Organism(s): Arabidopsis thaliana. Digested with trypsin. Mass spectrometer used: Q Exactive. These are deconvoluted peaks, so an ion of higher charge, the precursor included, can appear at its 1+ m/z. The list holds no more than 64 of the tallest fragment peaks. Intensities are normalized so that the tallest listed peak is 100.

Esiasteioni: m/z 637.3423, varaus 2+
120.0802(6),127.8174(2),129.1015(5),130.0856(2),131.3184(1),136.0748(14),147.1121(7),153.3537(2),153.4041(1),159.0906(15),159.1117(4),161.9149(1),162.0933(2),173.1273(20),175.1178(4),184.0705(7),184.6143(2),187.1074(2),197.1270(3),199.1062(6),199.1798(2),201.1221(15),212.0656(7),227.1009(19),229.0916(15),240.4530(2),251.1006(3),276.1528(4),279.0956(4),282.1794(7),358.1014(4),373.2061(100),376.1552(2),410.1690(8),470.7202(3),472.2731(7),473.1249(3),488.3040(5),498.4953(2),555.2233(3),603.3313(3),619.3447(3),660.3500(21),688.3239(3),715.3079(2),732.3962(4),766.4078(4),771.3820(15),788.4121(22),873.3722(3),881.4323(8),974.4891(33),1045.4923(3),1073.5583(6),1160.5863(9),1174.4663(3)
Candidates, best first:
- ISVWQGDVELK | very strong, 99%
Molecular formula: C58H92N14O18 | Monoisotopic mass: 1272.6714 Da | Bond coverage: 8 of 10 | Observed mass: 1272.670 Da
Peak annotations:
ion	m/z
y8	974.4891
y7	788.4121
y6	660.3500
a2	173.1273
W immonium	159.0906
b2	201.1221
y7-NH3	771.3820
y10	1160.5863
b3-H2O	282.1794
y1	147.1121
y9	1073.5583
y1-H2O	129.1015
y4	488.3040
y5	603.3313
y1-NH3	130.0856